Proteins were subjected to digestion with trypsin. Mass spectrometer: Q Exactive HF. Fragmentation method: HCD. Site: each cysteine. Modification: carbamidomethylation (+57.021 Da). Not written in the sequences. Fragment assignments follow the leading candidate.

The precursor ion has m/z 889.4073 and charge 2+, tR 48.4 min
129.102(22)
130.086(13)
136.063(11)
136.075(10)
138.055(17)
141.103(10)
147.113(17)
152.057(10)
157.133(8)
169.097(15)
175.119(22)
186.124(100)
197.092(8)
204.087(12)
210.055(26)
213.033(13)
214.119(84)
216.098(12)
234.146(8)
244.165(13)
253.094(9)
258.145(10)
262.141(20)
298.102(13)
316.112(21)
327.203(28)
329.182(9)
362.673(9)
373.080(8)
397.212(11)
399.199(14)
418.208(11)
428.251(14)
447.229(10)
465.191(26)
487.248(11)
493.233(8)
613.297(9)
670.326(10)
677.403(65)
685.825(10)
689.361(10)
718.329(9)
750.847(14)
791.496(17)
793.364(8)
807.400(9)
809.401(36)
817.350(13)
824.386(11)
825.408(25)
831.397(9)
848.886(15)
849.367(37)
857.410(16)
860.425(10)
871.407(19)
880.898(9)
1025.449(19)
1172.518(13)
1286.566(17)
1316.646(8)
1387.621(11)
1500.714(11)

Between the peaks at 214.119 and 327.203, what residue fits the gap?
That is a gap of 113.084, so it matches leucine or isoleucine (L/I) (residue mass 113.084).

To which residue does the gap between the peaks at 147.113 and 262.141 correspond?
Peak-to-peak difference 115.028; matches aspartate (D), residue mass 115.027.

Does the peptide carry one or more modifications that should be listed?
Yes, the peptide bears oxidation on M9 and oxidation on M11.

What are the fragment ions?
- y1-H2O, 129.102
- y1-NH3, 130.086
- y1, 147.113
- a2, 186.124
- b2-NH3, 197.092
- b2, 214.119
- y2, 262.141
- b3, 327.203
- internal-LTN, 329.182
- y3, 399.199
- b4, 428.251
- b6, 689.361
- b7-NH3, 809.401
- y7-CH4SO, 817.350
- parent-CH4SO++, 857.410
- parent-NH3++, 880.898
- y9-CH4SO, 1025.449
- y10-CH4SO, 1172.518
- y11-CH4SO, 1286.566

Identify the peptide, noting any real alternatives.
- NVLTNFHAM[Oxidation]SM[Oxidation]THDK [secure]

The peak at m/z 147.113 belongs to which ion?
m/z: 147.113 | Ion: y1 | Description: the last residue (K), charge 1+

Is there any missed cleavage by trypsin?
Zero.

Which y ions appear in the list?
y1, y2 and y3.